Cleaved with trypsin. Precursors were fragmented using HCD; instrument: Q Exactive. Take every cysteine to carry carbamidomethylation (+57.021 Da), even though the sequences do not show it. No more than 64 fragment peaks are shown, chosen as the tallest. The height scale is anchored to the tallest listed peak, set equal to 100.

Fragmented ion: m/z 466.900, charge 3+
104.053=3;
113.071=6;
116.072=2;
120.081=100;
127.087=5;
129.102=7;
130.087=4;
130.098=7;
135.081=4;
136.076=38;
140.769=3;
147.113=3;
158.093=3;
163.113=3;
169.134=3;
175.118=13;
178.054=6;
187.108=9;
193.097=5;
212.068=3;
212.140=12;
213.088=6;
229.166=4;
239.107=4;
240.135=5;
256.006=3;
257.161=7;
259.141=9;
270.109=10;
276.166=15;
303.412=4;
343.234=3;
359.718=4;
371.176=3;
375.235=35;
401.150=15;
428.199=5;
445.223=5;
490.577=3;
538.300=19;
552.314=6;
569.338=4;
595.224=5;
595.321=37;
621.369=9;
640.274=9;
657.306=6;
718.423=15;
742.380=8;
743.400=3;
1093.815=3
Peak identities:
175.118	y1 +R
276.166	y2 +T
375.235	y3 +V
538.300	y4 +Y
595.321	y5 +G
742.380	y6 +F
257.161	b2 +R(cit)V
445.223	b4 +MG
657.306	b6 +PD
158.093	y1-17
259.141	y2-17
240.135	b2-17
120.081	b2-18^2
371.176	b3-17
428.199	b4-17
640.274	b6-17
130.098	a1
229.166	a2
213.088	internal PD
270.109	internal GPD
401.150	internal MGPD
104.053	Imm-M
136.076	Imm-Y
Best match: R(cit)VMGPDFGYVTR 0.90
Modifications: citrullination on R1
Chemical formula: C62H95N17O18S
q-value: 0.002
Protein's organism: Homo sapiens
Precursor neutral mass: 1397.678 Da